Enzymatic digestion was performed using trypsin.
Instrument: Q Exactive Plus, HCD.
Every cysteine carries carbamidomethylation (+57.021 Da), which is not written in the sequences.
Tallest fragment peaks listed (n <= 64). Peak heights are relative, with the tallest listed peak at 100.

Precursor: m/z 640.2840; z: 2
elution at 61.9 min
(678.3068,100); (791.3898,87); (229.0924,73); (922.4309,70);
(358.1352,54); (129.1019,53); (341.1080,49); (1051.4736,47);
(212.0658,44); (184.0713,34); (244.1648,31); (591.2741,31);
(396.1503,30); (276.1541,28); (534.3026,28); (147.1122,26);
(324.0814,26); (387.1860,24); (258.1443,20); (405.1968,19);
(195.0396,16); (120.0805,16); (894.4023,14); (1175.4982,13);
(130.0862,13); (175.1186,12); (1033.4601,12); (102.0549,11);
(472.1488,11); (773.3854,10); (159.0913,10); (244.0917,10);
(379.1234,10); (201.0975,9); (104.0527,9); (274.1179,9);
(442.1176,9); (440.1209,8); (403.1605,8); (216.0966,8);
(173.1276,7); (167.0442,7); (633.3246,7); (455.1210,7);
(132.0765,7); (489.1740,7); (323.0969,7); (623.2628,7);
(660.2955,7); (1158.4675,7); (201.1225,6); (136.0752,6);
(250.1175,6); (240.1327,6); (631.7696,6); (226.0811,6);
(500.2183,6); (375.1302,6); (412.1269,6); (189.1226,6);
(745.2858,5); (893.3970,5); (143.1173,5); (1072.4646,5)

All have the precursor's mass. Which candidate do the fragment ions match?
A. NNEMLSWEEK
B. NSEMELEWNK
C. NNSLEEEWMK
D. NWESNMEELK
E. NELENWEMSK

NNEMLSWEEK, choice A.

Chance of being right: 99%
Ions assigned: 102.0549 -> imm. E, 104.0527 -> imm. M, 129.1019 -> y1-H2O+, 130.0862 -> y1-NH3+, 147.1122 -> y1+, 159.0913 -> imm. W, 173.1276 -> internal LS-CO, 201.0975 -> a2+, 201.1225 -> internal LS, 212.0658 -> b2-NH3+, 216.0966 -> internal NE-CO, 226.0811 -> internal NE-H2O, 229.0924 -> b2+, 244.0917 -> internal NE, 258.1443 -> y2-H2O+, 274.1179 -> internal SW, 276.1541 -> y2+, 341.1080 -> b3-NH3+, 358.1352 -> b3+, 375.1302 -> internal NEM, 387.1860 -> y3-H2O+, 403.1605 -> internal SWE, 405.1968 -> y3+, 472.1488 -> b4-NH3+, 489.1740 -> b4+, 591.2741 -> y4+, 631.7696 -> precursor-NH3++, 660.2955 -> y5-H2O+, 678.3068 -> y5+, 773.3854 -> y6-H2O+, 791.3898 -> y6+, 922.4309 -> y7+, 1033.4601 -> y8-H2O+, 1051.4736 -> y8+